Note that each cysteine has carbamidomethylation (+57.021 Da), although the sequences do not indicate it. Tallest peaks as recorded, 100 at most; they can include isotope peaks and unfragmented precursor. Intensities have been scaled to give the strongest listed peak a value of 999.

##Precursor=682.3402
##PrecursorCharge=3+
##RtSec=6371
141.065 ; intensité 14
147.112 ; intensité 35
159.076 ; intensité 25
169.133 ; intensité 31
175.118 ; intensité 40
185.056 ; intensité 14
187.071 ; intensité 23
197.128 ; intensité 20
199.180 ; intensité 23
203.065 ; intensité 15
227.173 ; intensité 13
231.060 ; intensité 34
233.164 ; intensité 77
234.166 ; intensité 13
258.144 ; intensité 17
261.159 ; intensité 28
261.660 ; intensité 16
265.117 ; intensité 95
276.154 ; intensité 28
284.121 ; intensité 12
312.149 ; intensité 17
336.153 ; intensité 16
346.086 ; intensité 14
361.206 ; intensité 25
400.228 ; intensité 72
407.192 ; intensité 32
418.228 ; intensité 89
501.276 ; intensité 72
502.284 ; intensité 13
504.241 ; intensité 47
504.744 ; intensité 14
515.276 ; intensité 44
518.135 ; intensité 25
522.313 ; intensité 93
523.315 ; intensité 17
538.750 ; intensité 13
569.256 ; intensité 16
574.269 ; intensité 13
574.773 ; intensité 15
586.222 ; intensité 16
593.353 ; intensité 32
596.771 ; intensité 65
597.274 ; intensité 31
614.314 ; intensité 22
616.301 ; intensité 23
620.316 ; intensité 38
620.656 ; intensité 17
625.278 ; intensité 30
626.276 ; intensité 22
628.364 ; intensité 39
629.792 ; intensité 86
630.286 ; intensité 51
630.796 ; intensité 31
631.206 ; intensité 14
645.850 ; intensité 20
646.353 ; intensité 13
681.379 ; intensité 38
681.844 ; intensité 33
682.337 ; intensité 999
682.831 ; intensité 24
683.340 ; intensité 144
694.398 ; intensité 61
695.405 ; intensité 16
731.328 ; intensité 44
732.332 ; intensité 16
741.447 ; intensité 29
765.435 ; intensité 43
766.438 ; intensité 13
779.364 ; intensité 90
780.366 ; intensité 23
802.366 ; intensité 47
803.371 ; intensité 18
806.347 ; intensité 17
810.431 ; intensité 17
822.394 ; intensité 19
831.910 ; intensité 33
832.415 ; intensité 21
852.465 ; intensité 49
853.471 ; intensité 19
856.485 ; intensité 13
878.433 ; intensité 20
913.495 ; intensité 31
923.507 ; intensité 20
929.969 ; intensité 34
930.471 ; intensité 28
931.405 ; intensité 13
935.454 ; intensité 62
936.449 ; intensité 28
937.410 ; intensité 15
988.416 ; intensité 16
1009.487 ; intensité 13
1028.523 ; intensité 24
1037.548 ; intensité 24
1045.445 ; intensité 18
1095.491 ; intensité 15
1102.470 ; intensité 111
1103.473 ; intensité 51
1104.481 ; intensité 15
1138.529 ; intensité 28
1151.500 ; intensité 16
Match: GEPVDEQGPVNASATAPIHR, probability 0.99
Modified residues: none
Mass error: +0.7 ppm
Intensity explained: 43%
Backbone bonds with an ion: 12 of 19
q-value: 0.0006
Neutral mass: 2043.999 Da
Specificity: one end was not made by the enzyme
Order not shown by the fragments: G1-E2, D5-Q7, G8-V10, P17-H19
Interpreted peaks:
a2	159.076
y1	175.118
b2	187.071
b3	284.121
y8-NH3++	418.228
y4	522.313
y4 iso1	523.315
int(PVDEQ)	569.256
y5	593.353
y18+++	620.316
y18+++ iso1	620.656
int(PVDEQG)	626.276
y13++	645.850
y13++ iso1	646.353
precursor+++	682.337
y6	694.398
y6 iso1	695.405
y7	765.435
y7 iso1	766.438
y16++	831.910
y16++ iso1	832.415
y8	852.465
y8 iso1	853.471
y9	923.507
y18++	929.969
y18++ iso1	930.471
y10	1037.548

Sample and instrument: The sample: organism: Synechococcus; treatment: cyanophage infection. Protein digestion was performed with trypsin. Acquired on Q Exactive with HCD.